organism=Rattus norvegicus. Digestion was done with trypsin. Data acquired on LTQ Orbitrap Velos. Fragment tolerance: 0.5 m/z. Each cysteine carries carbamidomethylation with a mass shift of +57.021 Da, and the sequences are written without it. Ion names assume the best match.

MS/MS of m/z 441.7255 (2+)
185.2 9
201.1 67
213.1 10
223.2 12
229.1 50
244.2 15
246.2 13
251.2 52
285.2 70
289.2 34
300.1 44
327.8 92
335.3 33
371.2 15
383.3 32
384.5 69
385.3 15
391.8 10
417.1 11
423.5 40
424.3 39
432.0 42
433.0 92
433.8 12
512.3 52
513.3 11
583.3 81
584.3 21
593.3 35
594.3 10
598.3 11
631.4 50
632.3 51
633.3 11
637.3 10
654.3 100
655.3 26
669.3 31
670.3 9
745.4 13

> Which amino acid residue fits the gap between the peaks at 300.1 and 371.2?
Measured gap 71.1 versus residue mass 71.0: a match to alanine (A).

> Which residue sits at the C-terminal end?
It is arginine (R).

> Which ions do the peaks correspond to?
246.2 y2
383.3 y3
512.3 y4
583.3 y5
654.3 y6
327.8 y6(2+)
384.5 y7(2+)
229.1 b2
300.1 b3
371.2 b4
637.3 b6
201.1 a2
433.0 precursor-18(2+)
513.3 y4+i
584.3 y5+i
655.3 y6+i

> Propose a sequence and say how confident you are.
#1 DLAAEHAR, probability 0.99

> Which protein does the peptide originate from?
Filensin (Bfsp1, Q02435), residues 94 to 101.

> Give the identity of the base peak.
m/z: 654.3 | Ion: y6 | Description: the last 6 residues (AAEHAR), charge 1+